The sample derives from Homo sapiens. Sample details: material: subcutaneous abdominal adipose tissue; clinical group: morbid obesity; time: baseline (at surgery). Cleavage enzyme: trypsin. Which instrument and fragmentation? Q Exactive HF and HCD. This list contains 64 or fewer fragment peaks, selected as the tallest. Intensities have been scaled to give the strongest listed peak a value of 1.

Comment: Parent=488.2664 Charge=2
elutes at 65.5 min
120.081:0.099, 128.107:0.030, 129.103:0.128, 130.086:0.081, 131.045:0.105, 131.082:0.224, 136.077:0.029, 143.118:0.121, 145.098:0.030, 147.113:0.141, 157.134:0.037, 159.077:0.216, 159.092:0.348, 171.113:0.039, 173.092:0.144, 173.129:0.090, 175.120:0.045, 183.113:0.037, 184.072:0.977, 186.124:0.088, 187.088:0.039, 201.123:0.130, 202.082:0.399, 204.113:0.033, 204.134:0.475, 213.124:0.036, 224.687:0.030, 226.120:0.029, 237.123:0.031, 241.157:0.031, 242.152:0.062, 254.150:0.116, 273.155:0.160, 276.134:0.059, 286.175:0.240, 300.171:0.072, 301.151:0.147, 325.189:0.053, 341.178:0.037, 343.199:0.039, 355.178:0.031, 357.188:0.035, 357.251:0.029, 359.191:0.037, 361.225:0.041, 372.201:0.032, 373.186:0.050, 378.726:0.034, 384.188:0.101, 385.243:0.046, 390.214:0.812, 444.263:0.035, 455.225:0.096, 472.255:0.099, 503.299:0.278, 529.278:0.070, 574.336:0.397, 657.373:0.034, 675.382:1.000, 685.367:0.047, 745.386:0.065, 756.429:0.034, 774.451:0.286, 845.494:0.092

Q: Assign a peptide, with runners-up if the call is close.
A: NSVTLQWK
Reliability: 0.95

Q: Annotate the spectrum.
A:
y5 675.382
b2-H2O 184.072
b2 202.082
y4 574.336
immonium W 159.092
y6 774.451
a3 273.155
b3 301.151
y1 147.113
internal VT 201.123
y1-H2O 129.103
b4-H2O 384.188
internal VT-CO 173.129
y1-NH3 130.086
internal TLQW 529.278
internal LQ 242.152
internal TLQ-H2O 325.189
internal TLQ 343.199
internal VT-H2O 183.113
y6-H2O 2+ 378.726
y5-H2O 657.373